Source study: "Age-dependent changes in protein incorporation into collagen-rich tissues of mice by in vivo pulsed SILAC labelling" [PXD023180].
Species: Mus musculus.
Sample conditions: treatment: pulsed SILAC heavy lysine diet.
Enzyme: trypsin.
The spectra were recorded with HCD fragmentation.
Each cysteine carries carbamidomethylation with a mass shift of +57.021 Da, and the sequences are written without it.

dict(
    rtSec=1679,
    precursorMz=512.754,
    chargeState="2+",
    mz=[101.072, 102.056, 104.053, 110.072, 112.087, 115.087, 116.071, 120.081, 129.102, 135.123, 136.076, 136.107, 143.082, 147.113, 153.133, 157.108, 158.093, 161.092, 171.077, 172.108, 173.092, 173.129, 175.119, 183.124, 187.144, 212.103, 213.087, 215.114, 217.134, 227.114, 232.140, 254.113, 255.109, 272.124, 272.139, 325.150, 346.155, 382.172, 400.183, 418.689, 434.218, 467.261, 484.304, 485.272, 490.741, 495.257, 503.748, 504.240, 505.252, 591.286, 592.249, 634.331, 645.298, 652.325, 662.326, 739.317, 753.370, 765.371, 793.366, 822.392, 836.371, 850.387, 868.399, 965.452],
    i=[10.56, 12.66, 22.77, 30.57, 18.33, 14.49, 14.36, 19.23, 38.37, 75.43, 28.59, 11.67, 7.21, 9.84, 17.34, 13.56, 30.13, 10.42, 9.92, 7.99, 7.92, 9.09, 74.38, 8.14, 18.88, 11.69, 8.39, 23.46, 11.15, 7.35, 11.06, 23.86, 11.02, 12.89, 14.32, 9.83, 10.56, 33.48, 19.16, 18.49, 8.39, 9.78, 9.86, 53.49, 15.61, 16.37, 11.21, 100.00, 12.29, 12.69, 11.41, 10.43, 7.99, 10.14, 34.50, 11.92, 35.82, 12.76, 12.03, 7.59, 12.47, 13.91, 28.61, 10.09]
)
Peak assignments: 175.119 is y1 +R, 232.140 is y2 +G, 434.218 is y4 +AM, 505.252 is y5 +A, 652.325 is y6 +F, 753.370 is y7 +T, 868.399 is y8 +D, 272.139 is b2 +RD, 591.286 is b5 +TFA, 662.326 is b6 +A, 793.366 is b7 +M, 850.387 is b8 +G, 157.108 is y1-H2O, 158.093 is y1-NH3, 215.114 is y2-NH3, 346.155 is y3-NH3, 255.109 is b2-NH3, 645.298 is b6-NH3, 634.331 is a6, 765.371 is a7, 822.392 is a8, 503.748 is precursor-H2O++, 504.240 is precursor-NH3++, 115.087 is internal AA-CO, 143.082 is internal AA, 104.053 is M immonium, 112.087 is R-NH3 immonium, 120.081 is F immonium
What it could be:
1. RDTFAAMGR, firm
PTMs: none
Calculated monoisotopic mass: 1023.4920 Da
Cleavages seen: 8 of 8
Cleavage: one end was not made by the enzyme
Order not shown by the fragments: none